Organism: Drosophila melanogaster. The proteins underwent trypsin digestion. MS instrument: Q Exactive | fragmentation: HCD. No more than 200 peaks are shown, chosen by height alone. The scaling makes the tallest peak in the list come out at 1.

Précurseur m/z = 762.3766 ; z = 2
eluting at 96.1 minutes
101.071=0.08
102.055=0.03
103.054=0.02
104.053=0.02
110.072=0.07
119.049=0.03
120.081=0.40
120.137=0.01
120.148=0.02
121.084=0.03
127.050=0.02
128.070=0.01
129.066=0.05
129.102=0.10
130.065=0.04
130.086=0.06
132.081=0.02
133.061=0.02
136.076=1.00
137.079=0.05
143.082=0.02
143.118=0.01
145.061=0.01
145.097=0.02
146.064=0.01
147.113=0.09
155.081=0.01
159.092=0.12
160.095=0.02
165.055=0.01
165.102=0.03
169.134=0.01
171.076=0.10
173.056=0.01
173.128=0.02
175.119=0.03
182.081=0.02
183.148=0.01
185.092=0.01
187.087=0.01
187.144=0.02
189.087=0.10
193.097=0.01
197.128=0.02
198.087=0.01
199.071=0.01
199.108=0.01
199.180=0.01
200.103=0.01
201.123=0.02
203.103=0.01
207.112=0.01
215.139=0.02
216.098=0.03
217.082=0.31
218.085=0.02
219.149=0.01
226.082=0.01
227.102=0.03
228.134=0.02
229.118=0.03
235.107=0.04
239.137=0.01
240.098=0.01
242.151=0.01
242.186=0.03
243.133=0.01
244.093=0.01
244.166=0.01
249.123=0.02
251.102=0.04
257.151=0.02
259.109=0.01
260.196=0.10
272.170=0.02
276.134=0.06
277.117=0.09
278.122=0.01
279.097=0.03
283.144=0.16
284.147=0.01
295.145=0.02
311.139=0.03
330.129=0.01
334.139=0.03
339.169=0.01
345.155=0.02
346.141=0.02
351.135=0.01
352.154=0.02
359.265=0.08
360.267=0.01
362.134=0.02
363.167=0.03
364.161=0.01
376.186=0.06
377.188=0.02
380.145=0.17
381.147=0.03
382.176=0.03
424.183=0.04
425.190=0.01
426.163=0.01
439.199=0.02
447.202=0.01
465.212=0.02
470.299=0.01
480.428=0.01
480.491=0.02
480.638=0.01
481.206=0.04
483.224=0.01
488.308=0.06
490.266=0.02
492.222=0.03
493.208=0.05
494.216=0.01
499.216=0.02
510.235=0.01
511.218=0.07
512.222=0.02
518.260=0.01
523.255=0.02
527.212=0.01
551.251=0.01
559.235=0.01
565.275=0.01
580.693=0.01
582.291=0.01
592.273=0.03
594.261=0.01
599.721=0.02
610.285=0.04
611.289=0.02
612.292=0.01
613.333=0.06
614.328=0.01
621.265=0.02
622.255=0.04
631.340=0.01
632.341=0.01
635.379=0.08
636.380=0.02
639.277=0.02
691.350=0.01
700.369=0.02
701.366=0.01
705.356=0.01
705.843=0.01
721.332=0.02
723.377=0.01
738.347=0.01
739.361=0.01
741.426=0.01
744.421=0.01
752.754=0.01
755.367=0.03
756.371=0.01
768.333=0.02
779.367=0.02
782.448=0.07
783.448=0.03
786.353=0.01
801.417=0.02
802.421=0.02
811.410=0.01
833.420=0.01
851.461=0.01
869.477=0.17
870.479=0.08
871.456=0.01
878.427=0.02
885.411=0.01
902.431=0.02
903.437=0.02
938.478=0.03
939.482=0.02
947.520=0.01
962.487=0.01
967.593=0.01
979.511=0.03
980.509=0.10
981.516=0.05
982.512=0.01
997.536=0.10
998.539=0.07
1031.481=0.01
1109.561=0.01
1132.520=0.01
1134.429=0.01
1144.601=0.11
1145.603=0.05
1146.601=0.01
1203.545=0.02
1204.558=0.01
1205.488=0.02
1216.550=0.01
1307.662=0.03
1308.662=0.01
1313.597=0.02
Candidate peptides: {"TDYFQSFFEVLK": "high"}
Formula: C74H102N14O21
Error: +2.8 ppm
Matched intensity: 66%
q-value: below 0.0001
Species: Drosophila melanogaster
Neutral mass: 1522.739 Da
Order not shown by the fragments: T1-D2
Explained peaks: [(147.113, "y1"), (260.196, "y2"), (359.265, "y3"), (488.308, "y4"), (635.379, "y5"), (782.448, "y6"), (869.477, "y7"), (997.536, "y8"), (1144.601, "y9"), (1307.662, "y10"), (217.082, "b2"), (380.145, "b3"), (527.212, "b4"), (129.102, "y1-H2O"), (130.086, "y1-NH3"), (242.186, "y2-H2O"), (470.299, "y4-H2O"), (851.461, "y7-H2O"), (980.509, "y8-NH3"), (490.266, "y8-H2O 2+"), (199.071, "b2-H2O"), (362.134, "b3-H2O"), (189.087, "a2"), (352.154, "a3"), (499.216, "a4"), (198.087, "QS-H2O internal"), (201.123, "EV-CO internal"), (207.112, "SF-CO internal"), (216.098, "QS internal"), (229.118, "EV internal"), (235.107, "SF internal"), (249.123, "FE-CO internal"), (251.102, "DY-CO internal"), (259.109, "FE-H2O internal"), (276.134, "FQ internal"), (277.117, "FE internal"), (279.097, "DY internal"), (283.144, "YF-CO internal"), (295.145, "FF internal"), (311.139, "YF internal"), (345.155, "FQS-H2O internal"), (363.167, "FQS internal"), (376.186, "FEV internal"), (382.176, "SFF internal"), (426.163, "DYF internal"), (439.199, "YFQ internal"), (510.235, "FQSF internal"), (511.218, "SFFE internal"), (523.255, "FFEV internal"), (101.071, "immonium Q"), (102.055, "immonium E"), (120.081, "immonium F"), (136.076, "immonium Y"), (121.084, "immonium F isotope"), (137.079, "immonium Y isotope"), (218.085, "b2 isotope"), (278.122, "FE internal isotope"), (284.147, "YF-CO internal isotope"), (360.267, "y3 isotope"), (377.188, "FEV internal isotope"), (381.147, "b3 isotope"), (512.222, "SFFE internal isotope"), (636.380, "y5 isotope"), (783.448, "y6 isotope"), (870.479, "y7 isotope"), (981.516, "y8-NH3 isotope"), (982.512, "y8-NH3 2nd isotope"), (998.539, "y8 isotope"), (1145.603, "y9 isotope"), (1146.601, "y9 2nd isotope"), (1308.662, "y10 isotope")]